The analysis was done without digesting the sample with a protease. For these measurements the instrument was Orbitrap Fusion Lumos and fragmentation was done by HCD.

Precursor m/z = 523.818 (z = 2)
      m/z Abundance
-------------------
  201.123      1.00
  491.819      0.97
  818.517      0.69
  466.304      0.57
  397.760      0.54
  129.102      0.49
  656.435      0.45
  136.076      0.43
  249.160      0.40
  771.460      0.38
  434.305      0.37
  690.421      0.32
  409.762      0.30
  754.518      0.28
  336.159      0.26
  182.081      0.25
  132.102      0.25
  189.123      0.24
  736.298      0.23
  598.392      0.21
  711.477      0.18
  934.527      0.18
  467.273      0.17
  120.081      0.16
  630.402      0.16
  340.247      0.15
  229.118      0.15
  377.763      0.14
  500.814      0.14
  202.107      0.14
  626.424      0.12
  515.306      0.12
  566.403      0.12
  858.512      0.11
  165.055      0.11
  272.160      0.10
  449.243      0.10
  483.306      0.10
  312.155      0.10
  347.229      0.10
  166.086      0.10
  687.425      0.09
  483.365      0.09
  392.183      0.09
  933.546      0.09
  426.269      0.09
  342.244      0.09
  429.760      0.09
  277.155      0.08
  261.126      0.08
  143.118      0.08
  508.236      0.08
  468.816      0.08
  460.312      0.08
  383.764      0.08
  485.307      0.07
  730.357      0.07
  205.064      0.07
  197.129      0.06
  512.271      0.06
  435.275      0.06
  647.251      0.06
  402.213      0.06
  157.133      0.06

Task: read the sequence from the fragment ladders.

The precursor appears at m/z 523.818 with charge 2+; its neutral mass is 1045.621 Da.

Starting from water plus a proton (19.018), the y series reads from the C-terminus:
y1 132.102: +113.084 = L/I
y2 189.123: +57.021 = G
y3 336.159: +147.036 = M(+15.99)
y4 449.243: +113.084 = L/I
y6 690.421: +241.178 = a gap that could be K + L/I
y7 818.517: +128.096 = K
From the last y ion to the whole peptide (MH+): 228.11 = a gap that could be D + L/I, or E + V, or M + P

b-ion ladder, read starting at the N-terminus, from a single proton (1.007):
b2 229.118: +228.111 = a gap that could be D + L/I, or E + V, or M + P
b4 485.307: +256.189 = tentatively K + K
b5 598.392: +113.085 = L/I
b6 711.477: +113.085 = L/I
b7 858.512: +147.035 = M(+15.99)
Subtract the last b ion from the whole peptide (MH+, less water): 170.11 = a gap that could be A + V, or G + L/I

From b 485.307, y 690.421 and the neutral mass: 128.09 = K

Result: (228.111 Da)KKLLM[+15.9949]GL, incomplete where a mass is shown. Any L could be I.

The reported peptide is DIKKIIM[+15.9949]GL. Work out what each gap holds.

The gap of 228.111 is DI, calculated 228.111.
Whole peptide: calculated 1045.621 Da, measured 1045.621.

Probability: 98%
Assignments: 132.102 y1 | 189.123 y2 | 336.159 y3 | 449.243 y4 | 690.421 y6 | 818.517 y7 | 409.762 y7++ | 466.304 y8++ | 229.118 b2 | 485.307 b4 | 598.392 b5 | 711.477 b6 | 858.512 b7 | 429.760 b7++ | 272.160 y3-CH4SO | 626.424 y6-CH4SO | 754.518 y7-CH4SO | 377.763 y7-CH4SO++ | 434.305 y8-CH4SO++ | 201.123 a2 | 491.819 parent-CH4SO++ | 515.306 parent-NH3++ | 483.365 int(IKKI)